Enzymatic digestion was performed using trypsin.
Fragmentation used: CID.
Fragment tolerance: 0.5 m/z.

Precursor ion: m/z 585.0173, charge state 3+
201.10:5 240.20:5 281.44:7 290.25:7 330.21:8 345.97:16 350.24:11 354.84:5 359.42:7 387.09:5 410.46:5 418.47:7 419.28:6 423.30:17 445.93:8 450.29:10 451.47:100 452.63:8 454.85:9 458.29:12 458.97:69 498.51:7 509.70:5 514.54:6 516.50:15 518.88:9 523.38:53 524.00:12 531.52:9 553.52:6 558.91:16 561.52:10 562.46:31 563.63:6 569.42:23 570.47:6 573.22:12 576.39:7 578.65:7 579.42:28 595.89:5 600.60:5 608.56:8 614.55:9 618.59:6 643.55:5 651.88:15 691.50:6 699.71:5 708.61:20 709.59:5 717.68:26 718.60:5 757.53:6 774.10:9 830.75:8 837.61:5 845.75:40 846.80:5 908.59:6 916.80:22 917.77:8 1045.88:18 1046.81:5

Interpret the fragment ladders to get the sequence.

The precursor has m/z 585.0173 and charge 3+, which gives a neutral mass of 1752.030 Da.

y ladder from the C-terminus, baseline water + proton = 19.018:
y1 451.47: +432.45 = K(+304.21)
y3 708.61: +257.14 = maybe A + W, or C(+57.02) + P, or E + Q, or R + T; order not shown
y4 837.61: +129.00 = E
y5 908.59: +70.98 = A
Step from the last y ion to MH+: 844.45 = an unassigned stretch

b-ion ladder, read starting at the N-terminus, from a single proton (1.007):
b1 418.47: +417.46 = L/I with the terminal +304.21
b2 531.52: +113.05 = L/I
b3 618.59: +87.07 = S
b4 717.68: +99.09 = V
b5 845.75: +128.07 = Q
b6 916.80: +71.05 = A
b7 1045.88: +129.08 = E
The last b ion falls 689.15 short of MH+ minus water, which corresponds to an unassigned stretch

Partial sequence: (tmtpro)-LLSVQAE<257.14>K(tmtpro). Each L may be isoleucine.

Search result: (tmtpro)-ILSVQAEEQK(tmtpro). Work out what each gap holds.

EQ accounts for the 257.14 gap (calc. 257.101).
Calculated mass 1752.028 Da; observed 1752.030 Da.

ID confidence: confident
Ions assigned: 418.47 b1; 423.30 b5++; 451.47 y1; 452.63 y1 isotope; 454.85 y5++; 458.97 b6++; 518.88 y6++; 523.38 b7++; 531.52 b2; 561.52 y2-H2O; 562.46 y2-NH3; 563.63 y2-NH3 isotope; 600.60 b3-H2O; 618.59 b3; 651.88 b9++; 699.71 b4-H2O; 708.61 y3; 709.59 y3 isotope; 717.68 b4; 718.60 b4 isotope; 837.61 y4; 845.75 b5; 846.80 b5 isotope; 908.59 y5; 916.80 b6; 917.77 b6 isotope; 1045.88 b7; 1046.81 b7 isotope